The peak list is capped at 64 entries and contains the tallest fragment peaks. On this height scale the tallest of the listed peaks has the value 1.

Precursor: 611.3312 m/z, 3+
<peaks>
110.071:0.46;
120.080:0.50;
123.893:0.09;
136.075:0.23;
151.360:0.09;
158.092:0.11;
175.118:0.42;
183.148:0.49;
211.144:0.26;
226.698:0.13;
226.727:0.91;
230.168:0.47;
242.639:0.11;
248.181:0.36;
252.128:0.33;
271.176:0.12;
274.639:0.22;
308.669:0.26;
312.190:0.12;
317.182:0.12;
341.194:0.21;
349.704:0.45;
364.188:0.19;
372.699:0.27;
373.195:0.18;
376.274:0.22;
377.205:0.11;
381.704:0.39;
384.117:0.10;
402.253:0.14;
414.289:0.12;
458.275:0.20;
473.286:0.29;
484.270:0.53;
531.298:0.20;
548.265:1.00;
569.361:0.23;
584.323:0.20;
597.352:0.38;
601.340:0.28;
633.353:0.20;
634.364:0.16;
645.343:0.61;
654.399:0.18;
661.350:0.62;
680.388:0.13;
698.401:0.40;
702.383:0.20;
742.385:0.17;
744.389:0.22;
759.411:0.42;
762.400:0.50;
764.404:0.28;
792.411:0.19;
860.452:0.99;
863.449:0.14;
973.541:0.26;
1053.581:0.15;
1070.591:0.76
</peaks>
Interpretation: [TMT6plex]-M[Oxidation]GNITPLTGTQGQIR
Conf.: very high
Molecular formula: C74[13C]4H135N22[15N]O25S
Theoretical neutral mass: 1830.9825 Da
Explained intensity: 50%
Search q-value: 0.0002
Measured neutral mass: 1830.972 Da
Order not fixed by the main ion series: G2-N3, G12-I14
Identified fragments:
158.092  y1-NH3
175.118  y1
230.168  cleaved tag
271.176  y2-NH3
312.190  internal ITP
377.205  b1
473.286  y4
484.270  b3-CH4SO
548.265  b3
584.323  y5-NH3
597.352  b4-CH4SO
601.340  y5
633.353  a4
634.364  a4 M+1
661.350  b4
698.401  b5-CH4SO
702.383  y6
742.385  y7-NH3
744.389  b5-H2O
759.411  y7
762.400  b5
860.452  y8
973.541  y9
1053.581  y10-NH3
1070.591  y10

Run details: The biological material was derived from Arabidopsis thaliana. Conditions of this sample: material: whole seedlings. The digestion used trypsin. The mass spectrometer used was Q Exactive, with HCD as the fragmentation method.